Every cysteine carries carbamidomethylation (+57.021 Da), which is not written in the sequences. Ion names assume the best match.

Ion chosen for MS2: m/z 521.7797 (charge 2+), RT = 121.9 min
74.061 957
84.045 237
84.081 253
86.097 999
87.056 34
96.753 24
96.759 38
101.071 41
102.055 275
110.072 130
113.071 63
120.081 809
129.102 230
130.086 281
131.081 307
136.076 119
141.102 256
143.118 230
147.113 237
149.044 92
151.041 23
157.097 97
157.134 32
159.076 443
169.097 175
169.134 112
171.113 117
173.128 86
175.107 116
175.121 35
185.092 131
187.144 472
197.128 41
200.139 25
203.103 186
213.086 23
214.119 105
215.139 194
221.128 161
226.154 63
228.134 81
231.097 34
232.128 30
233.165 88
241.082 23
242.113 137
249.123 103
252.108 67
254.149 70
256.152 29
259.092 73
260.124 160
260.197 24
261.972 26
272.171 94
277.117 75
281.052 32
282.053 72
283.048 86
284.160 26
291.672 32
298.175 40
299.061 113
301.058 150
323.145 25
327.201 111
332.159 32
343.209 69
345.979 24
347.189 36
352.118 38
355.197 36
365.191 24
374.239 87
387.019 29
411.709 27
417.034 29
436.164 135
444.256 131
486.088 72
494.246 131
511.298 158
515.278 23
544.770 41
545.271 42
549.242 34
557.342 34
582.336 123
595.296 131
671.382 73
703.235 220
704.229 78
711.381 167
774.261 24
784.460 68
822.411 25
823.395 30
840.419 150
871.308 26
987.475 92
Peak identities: {"y1 +R": 175.121, "y2 +P": 272.171, "y3 +A": 343.209, "y4 +T": 444.256, "y5 +L": 557.342, "y6 +N": 671.382, "y7 +L": 784.460, "b2 +EE": 259.092, "y4-NH3^2": 214.119, "b2-H2O": 241.082, "a1": 102.055, "a2": 231.097, "Imm-T": 74.061, "Imm-E-H2O": 84.045, "Imm-L/I": 86.097, "Imm-N": 87.056}
Assignment: EELNLTAPR (0.99)
Mods: none
Molecular formula: C44H75N13O16
Monoisotopic mass: 1041.5455 Da
Intensity explained: 26%
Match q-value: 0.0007
Observed mass: 1041.545 Da
Further peaks fit a co-eluting peptide: TGTITTFEEAHNLK, charge 3, m/z 521.27; its peaks: y1 147.113, b2 159.076, b3 260.124, y2 260.197, y3 374.239, y4 511.298, y5 582.336, y6 711.381, y7 840.419

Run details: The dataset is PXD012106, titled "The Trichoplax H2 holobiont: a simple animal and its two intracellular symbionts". The analysed material came from Trichoplax sp. H2. Experimental condition: material: whole animals. Protein cleavage by trypsin. Acquisition details: instrument Q Exactive, fragmentation HCD.